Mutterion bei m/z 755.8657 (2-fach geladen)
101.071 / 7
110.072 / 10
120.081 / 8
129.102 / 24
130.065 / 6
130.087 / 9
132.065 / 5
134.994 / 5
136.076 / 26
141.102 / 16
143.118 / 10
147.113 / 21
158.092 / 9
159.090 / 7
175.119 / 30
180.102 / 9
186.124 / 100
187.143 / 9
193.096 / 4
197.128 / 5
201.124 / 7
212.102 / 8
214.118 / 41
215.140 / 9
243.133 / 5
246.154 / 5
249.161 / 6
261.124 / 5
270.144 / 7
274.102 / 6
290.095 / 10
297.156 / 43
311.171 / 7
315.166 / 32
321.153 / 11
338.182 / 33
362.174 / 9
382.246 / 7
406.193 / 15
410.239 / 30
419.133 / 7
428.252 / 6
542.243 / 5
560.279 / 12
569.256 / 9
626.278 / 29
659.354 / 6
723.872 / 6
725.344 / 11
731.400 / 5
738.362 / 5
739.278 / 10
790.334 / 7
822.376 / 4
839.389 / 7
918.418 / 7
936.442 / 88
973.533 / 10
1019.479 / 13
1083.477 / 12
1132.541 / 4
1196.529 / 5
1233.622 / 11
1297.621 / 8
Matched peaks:
ion	m/z
y1 +K	147.11
y4 +GSD	406.19
y5 +Y	569.26
y6 +G	626.28
y7 +V	725.34
y8 +N	839.39
y9 +P	936.44
y10 +M(ox)	1083.48
y10^2	542.24
y12 +TL	1297.62
b2 +(cam)-GV	214.12
b3 +T	315.17
b4 +L	428.25
y1-H2O	129.10
y1-NH3	130.09
y10-CH4SO	1019.48
b3-H2O	297.16
b4-H2O	410.24
a2	186.12
int TL-CO	187.14
int TL-H2O	197.13
int VT	201.12
int PN	212.10
int TL	215.14
int PNV	311.17
int TLM(ox)	362.17
immonium Y	136.08
ID: (cam)-GVTLM(ox)PNVGYGSDK
Confidence: 0.70
Neutral mass: 1509.717 Da

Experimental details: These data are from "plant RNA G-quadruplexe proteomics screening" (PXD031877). The sample under study is from Arabidopsis thaliana. Sample conditions: material: 7-day-old seedling lysate. Enzymatic digestion was performed using trypsin. Acquisition instrument: Q Exactive HF-X.